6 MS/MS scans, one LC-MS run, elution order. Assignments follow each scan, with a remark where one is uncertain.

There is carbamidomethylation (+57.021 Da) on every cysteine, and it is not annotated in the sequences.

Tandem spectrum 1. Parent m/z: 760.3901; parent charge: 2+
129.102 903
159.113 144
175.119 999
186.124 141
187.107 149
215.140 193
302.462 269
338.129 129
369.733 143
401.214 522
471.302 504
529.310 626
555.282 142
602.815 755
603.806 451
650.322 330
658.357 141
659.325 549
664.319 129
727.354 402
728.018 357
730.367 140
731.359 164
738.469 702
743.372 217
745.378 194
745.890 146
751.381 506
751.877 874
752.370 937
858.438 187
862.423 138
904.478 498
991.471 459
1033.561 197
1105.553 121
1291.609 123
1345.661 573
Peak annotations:
175.119 y_1
401.214 y_3
529.310 y_4
658.357 y_5
858.438 y_7
187.107 b_2
338.129 b_3
862.423 b_8
991.471 b_9
1345.661 b_12
664.319 b_12-H2O++
159.113 a_2
751.381 p-H2O++
751.877 p-NH3++
Best candidate: SVEPVKAEEKPER + a sodium ion in place of a proton (+21.982 Da) (site open) - 0.90

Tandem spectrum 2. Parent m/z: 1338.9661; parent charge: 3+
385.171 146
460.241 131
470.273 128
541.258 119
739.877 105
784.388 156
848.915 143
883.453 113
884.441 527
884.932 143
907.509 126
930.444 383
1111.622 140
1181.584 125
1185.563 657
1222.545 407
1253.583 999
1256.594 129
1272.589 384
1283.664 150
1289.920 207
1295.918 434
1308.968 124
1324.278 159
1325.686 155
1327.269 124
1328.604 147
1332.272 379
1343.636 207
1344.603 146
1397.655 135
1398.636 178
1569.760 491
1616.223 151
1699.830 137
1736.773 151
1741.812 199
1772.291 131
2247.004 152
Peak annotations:
541.258 y_4
784.388 y_6
883.453 y_7
848.915 y_15++
884.441 y_16++
1222.545 y_22++
1344.603 y_24++
1772.291 y_32++
470.273 b_4
1325.686 b_12
1569.760 b_14
1332.272 p-H2O+++
Best candidate: RIAEGLVNTEIEEDCVCGAEAGYGHTAQVVSRPHCK isolated at M+2 - 0.60

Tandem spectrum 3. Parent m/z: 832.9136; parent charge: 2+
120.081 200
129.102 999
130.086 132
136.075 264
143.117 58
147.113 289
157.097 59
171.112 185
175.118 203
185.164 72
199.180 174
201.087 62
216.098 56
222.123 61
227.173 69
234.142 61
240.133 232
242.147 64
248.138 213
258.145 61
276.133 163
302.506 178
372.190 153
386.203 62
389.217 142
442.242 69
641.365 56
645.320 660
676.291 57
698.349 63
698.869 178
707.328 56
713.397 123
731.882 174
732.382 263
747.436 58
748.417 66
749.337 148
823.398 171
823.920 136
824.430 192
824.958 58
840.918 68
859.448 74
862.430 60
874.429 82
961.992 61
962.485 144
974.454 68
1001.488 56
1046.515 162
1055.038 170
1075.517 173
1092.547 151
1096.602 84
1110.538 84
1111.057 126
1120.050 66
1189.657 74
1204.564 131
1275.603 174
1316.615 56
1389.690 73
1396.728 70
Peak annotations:
147.113 y_1
234.142 y_2
645.320 y_6
859.448 y_8
1075.517 y_10
1204.564 y_11
1275.603 y_12
276.133 b_2
389.217 b_3
129.102 y_1-H2O
130.086 y_1-NH3
372.190 b_3-NH3
442.242 b_4-H2O
1001.488 b_9-H2O
248.138 a_2
823.398 p-H2O++
120.081 F immonium
Best candidate: QFLAETDTLPQDASK isolated at M+1 - 0.99

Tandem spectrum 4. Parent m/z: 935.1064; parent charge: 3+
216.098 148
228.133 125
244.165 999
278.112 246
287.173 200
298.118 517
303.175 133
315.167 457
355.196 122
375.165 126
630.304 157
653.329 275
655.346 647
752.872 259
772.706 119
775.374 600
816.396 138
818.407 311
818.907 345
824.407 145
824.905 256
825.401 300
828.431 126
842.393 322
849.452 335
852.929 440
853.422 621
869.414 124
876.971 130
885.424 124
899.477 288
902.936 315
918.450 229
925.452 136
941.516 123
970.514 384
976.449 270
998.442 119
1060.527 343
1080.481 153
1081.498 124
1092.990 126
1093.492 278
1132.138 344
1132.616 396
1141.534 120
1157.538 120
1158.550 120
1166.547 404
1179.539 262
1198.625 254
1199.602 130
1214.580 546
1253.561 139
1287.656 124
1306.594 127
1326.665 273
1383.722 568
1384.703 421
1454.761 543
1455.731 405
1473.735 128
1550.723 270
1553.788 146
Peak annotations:
244.165 y_2
849.452 y_7
775.374 y_14++
902.936 y_17++
1214.580 y_22++
278.112 b_3
375.165 b_4
998.442 b_9
1253.561 b_12
1157.538 y_21-NH3++
216.098 GTG internal
Best candidate: YGGPPPNWEGPTPGTGCEVFCGKIPK isolated at M+1 - 0.60

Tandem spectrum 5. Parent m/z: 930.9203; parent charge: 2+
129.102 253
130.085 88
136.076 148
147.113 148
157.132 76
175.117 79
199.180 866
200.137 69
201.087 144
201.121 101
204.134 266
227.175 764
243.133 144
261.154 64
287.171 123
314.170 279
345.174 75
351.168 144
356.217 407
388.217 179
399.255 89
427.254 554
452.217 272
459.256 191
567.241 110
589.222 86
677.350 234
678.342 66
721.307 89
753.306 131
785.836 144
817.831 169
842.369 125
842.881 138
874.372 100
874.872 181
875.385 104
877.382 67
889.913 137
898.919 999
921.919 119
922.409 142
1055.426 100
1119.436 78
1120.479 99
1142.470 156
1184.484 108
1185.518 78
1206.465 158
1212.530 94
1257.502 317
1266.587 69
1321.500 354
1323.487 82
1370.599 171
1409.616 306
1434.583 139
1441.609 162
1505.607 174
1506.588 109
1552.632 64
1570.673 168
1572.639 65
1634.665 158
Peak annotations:
147.113 y_1
204.134 y_2
351.168 y_3
452.217 y_4
567.241 y_5
877.382 y_7
1184.484 y_10
1321.500 y_11
1434.583 y_12
1505.607 y_13
753.306 y_13++
1634.665 y_14
817.831 y_14++
874.372 y_15++
227.175 b_2
356.217 b_3
427.254 b_4
677.350 b_6
1409.616 b_12
129.102 y_1-H2O
130.085 y_1-NH3
287.171 y_3-CH4SO
388.217 y_4-CH4SO
1257.502 y_11-CH4SO
1570.673 y_14-CH4SO
785.836 y_14-CH4SO++
199.180 a_2
898.919 p-CH4SO++
921.919 p-H2O++
922.409 p-NH3++
201.087 EA internal
243.133 LE internal
314.170 LEA internal
136.076 Y immonium
874.872 y_15++ M+1
Best candidate: ILEAIDSGYFYDTM[+15.9949]GK and a sodium ion in place of a proton (+21.982 Da), position not fixed by the fragments - 0.90

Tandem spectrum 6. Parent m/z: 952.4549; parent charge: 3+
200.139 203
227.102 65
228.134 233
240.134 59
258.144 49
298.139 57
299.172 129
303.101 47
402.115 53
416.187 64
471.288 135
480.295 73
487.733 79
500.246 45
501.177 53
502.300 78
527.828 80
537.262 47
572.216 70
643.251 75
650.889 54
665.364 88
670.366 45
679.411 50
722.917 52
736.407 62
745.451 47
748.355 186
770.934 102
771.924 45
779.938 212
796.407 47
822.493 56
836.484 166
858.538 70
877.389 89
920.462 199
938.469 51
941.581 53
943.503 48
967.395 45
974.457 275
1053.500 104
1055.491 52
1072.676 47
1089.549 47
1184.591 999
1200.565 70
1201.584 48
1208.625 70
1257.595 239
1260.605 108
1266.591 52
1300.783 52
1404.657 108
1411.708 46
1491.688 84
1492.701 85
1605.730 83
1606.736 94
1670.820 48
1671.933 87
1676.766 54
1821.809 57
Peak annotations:
748.355 y_6
877.389 y_7
1089.549 y_9
1260.605 y_11
1670.820 y_15
1055.491 b_9
Best candidate: ICDPHLTAFEPEALGNLVEGMEFHK isolated at M+1 - 0.85

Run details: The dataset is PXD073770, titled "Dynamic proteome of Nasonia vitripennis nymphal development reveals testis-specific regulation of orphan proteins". Species: Nasonia vitripennis. For digestion, trypsin was used. Instrument = Q Exactive HF.